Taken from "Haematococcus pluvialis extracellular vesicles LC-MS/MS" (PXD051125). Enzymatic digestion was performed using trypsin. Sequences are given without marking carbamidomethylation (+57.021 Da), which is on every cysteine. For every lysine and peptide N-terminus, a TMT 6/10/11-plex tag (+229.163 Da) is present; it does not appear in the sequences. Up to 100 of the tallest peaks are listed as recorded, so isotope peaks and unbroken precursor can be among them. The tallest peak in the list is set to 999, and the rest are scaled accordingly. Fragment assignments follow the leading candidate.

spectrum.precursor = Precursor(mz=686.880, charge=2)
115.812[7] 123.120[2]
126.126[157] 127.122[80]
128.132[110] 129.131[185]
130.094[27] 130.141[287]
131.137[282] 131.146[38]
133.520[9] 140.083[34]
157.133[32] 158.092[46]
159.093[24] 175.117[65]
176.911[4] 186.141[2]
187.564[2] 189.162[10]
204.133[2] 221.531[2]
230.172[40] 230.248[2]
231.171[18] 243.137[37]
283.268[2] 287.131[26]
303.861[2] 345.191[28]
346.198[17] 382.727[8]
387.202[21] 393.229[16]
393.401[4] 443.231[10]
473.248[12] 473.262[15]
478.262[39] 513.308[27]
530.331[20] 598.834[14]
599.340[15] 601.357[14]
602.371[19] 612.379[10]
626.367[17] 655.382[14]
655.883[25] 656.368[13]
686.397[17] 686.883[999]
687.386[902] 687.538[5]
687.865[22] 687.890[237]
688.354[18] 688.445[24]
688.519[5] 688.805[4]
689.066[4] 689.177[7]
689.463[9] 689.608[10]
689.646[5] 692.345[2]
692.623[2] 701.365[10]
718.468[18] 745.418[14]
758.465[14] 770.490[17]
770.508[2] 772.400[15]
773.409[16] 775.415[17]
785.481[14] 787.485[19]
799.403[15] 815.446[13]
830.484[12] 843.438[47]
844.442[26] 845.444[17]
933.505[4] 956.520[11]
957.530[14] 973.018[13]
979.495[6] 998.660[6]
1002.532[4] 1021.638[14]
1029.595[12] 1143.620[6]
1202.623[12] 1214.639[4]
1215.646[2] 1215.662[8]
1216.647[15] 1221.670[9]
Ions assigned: reporter at 126.13, reporter at 127.12, reporter at 128.13, reporter at 129.13, reporter at 130.14, reporter at 131.14, reporter at 131.15, y1-NH3+ at 158.09, y1+ at 175.12, y2-NH3+ at 287.13, b1+ at 345.19, b3+ at 473.26, y4-NH3+ at 513.31, y4+ at 530.33, y5+ at 601.36, y6-NH3+ at 655.38, p++ at 686.88, p++ isotope at 687.39, p++ 2nd isotope at 687.89, b5+ at 701.37, b6+ at 772.40, y7+ at 785.48, a7+ at 815.45, b7+ at 843.44, b7+ isotope at 844.44, b7+ 2nd isotope at 845.44, b8+ at 956.52, y9+ at 957.53
First choice: DAGDLAALLER
Probability correct: 99%
Alternatives: none found
Formula: C56[13C]4H102N15[15N]O20 | Explained intensity: 81% | Observed mass: 1371.745 Da | Residues the ladder does not order: L9-E10